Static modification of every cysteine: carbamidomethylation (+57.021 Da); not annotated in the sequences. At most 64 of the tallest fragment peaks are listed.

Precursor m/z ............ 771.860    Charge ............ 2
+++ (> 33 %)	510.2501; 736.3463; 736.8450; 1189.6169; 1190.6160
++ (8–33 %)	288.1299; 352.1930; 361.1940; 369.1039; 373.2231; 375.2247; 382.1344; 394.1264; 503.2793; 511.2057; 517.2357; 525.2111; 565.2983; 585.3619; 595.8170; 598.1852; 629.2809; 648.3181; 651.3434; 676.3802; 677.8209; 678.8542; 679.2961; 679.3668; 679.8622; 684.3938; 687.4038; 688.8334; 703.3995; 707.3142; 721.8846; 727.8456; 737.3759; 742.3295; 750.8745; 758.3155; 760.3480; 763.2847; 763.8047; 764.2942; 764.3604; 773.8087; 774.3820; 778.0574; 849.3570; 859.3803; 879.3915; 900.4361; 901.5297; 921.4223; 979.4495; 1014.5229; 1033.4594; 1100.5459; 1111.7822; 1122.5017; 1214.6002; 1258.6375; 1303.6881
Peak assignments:
510.25	y(4)
679.30	y(11)-NH3^2
736.35	y(12)^2
737.38	y(6)
900.44	y(7)
1033.46	b(9)
1100.55	y(9)
1214.60	y(10)
Best candidate: APCNSIYNISFEK [very strong]
Mods: only the fixed ones; Matched intensity: 16%; Bonds covered: 6 of 12; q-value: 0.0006; Observed mass: 1541.705 Da; Peptide ends: one end was not made by the enzyme; Residues the ladder does not order: P2-C3, S5-I6, N8-I9, S10-K13

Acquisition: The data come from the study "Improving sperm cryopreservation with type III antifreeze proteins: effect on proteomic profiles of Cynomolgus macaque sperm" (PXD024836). Sample details: organism: Macaca fascicularis; material: sperm. Proteolysis: trypsin. These spectra were measured on timsTOF Pro.